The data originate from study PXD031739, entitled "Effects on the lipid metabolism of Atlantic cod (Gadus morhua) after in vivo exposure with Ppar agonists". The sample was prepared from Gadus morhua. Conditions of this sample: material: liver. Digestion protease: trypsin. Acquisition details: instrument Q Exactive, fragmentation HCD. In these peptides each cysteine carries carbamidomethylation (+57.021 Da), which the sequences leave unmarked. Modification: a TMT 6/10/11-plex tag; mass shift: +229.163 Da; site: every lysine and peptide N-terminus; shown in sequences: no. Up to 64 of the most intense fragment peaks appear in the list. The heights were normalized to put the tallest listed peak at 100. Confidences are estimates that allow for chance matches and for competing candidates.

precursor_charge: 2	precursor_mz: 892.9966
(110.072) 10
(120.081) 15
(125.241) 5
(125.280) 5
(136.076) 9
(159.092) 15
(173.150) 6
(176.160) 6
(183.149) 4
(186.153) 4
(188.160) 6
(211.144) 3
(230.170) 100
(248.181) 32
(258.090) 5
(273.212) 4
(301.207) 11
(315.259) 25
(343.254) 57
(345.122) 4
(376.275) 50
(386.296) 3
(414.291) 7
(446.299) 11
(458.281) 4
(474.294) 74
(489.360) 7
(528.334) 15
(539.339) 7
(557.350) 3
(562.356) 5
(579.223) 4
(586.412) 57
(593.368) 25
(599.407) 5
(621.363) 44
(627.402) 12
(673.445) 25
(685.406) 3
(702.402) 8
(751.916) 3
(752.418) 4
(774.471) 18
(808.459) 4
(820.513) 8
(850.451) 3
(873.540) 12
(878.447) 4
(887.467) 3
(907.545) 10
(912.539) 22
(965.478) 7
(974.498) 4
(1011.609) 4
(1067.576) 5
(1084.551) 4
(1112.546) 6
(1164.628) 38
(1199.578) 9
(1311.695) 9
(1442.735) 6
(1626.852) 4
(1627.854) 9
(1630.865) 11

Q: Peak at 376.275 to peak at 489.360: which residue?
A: Observed 113.085, residue mass 113.084, matched to leucine or isoleucine (L/I).

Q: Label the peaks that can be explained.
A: 120.081 is imm. F, 183.149 is internal-PL-CO, 211.144 is internal-PL, 230.170 is cleaved tag, 258.090 is internal-PC, 315.259 is a1, 343.254 is b1, 345.122 is internal-PCS, 376.275 is y1, 446.299 is a2, 474.294 is b2, 489.360 is y2, 579.223 is internal-PCSFS, 586.412 is y3, 593.368 is a3, 621.363 is b3, 673.445 is y4, 820.513 is y5, 850.451 is a5, 878.447 is b5, 907.545 is y6, 965.478 is b6, 1067.576 is y7, 1084.551 is a7, 1112.546 is b7, 1164.628 is y8, 1199.578 is b8, 1311.695 is y9, 1442.735 is y10

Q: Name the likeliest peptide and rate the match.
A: {"LMFPCSFSPLK": "99%"}

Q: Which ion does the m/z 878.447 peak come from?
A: Ion: b5. m/z: 878.447. Corresponds to the first 5 residues (LMFPC), charge 1+.

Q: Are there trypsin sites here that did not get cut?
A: Missed sites: 0.

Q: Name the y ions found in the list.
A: y1, y2, y3, y4, y5, y6, y7, y8, y9 and y10.